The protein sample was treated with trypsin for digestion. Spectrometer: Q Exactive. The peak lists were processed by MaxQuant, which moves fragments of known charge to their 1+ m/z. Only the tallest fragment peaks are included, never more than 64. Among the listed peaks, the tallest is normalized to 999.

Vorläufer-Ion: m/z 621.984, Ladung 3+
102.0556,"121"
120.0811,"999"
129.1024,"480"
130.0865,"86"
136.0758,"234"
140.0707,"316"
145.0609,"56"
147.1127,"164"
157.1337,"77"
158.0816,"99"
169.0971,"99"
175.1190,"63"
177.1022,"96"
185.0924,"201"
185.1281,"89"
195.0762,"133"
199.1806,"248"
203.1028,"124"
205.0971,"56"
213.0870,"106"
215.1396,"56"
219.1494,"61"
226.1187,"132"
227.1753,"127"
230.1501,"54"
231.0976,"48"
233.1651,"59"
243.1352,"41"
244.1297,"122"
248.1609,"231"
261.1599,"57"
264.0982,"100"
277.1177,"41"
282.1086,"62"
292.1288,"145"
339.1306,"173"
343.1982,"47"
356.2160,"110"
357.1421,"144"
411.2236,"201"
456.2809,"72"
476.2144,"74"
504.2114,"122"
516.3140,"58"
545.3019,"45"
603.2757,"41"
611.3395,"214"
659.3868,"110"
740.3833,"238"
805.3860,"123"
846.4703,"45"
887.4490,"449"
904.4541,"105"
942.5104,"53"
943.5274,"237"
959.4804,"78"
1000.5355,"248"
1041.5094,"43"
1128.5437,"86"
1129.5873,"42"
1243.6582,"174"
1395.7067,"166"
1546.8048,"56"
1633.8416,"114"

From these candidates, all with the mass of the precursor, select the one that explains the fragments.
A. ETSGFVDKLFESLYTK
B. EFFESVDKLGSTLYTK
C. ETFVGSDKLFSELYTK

A

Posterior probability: 0.99
Annotated peaks: 102.0556 (a1) | 120.0811 (imm(F)) | 129.1024 (y1-H2O) | 130.0865 (y1-NH3) | 136.0758 (imm(Y)) | 145.0609 (internal-SG) | 147.1127 (y1) | 177.1022 (internal-GF-CO) | 203.1028 (a2) | 205.0971 (internal-GF) | 213.0870 (b2-H2O) | 230.1501 (y2-H2O) | 231.0976 (b2) | 233.1651 (internal-LF-CO) | 244.1297 (internal-DK) | 248.1609 (y2) | 261.1599 (internal-LF) | 277.1177 (internal-FE) | 292.1288 (internal-SGF) | 343.1982 (internal-VDK) | 357.1421 (b4-H2O) | 411.2236 (y3) | 456.2809 (internal-VDKL) | 504.2114 (b5-H2O) | 603.2757 (b6-H2O) | 611.3395 (y5) | 740.3833 (y6) | 887.4490 (y7) | 959.4804 (b9-H2O) | 1000.5355 (y8) | 1243.6582 (y10) | 1546.8048 (y13) | 1633.8416 (y14)